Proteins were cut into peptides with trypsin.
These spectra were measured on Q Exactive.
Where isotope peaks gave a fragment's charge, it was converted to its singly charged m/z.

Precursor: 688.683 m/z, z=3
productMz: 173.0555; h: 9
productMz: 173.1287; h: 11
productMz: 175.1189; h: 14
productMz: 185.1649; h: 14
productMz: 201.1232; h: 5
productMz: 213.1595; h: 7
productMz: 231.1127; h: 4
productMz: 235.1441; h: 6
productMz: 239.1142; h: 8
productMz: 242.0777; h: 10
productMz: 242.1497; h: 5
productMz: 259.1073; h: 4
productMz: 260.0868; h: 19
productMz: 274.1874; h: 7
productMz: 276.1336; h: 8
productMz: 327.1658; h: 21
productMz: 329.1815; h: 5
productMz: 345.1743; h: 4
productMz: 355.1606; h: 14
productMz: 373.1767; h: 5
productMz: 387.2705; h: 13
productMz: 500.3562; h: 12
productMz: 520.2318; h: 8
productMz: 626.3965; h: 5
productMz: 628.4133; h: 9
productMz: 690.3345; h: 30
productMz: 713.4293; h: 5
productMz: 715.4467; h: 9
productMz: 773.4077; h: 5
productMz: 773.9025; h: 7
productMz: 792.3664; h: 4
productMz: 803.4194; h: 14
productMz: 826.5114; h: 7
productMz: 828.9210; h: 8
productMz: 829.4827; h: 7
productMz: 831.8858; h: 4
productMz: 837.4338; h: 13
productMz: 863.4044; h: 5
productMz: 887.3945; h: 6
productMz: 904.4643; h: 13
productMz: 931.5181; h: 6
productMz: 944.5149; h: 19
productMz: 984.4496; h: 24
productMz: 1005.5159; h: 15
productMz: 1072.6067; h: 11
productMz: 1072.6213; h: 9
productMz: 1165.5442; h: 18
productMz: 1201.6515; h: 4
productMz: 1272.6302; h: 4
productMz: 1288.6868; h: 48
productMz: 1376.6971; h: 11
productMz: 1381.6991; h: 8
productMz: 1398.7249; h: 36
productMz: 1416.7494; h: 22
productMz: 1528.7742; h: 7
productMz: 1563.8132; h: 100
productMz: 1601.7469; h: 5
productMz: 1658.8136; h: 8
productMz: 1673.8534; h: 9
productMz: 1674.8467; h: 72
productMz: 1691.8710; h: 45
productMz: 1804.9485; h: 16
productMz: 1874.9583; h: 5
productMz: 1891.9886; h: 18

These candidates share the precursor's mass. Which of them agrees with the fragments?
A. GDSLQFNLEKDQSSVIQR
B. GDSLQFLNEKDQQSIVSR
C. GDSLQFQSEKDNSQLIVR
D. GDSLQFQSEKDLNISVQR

Which one? C, GDSLQFQSEKDNSQLIVR.

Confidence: 0.99
Fragment matches:
173.0555 → b2
173.1287 → internal SL-28
175.1189 → y1
185.1649 → internal IV-28
201.1232 → internal SL
213.1595 → internal IV
242.0777 → b3-18
242.1497 → internal LQ
260.0868 → b3
274.1874 → y2
276.1336 → internal QF
327.1658 → internal SEK-18
329.1815 → internal SLQ
345.1743 → internal SEK
355.1606 → b4-18
387.2705 → y3
500.3562 → y4
628.4133 → y5
715.4467 → y6
773.4077 → y13-18^2+
773.9025 → y13-17^2+
829.4827 → y7
837.4338 → y14-18^2+
944.5149 → y8
1072.6067 → y9
1201.6515 → y10
1288.6868 → y11
1398.7249 → y12-18
1416.7494 → y12
1563.8132 → y13
1673.8534 → y14-18
1674.8467 → y14-17
1691.8710 → y14
1804.9485 → y15
1874.9583 → y16-17
1891.9886 → y16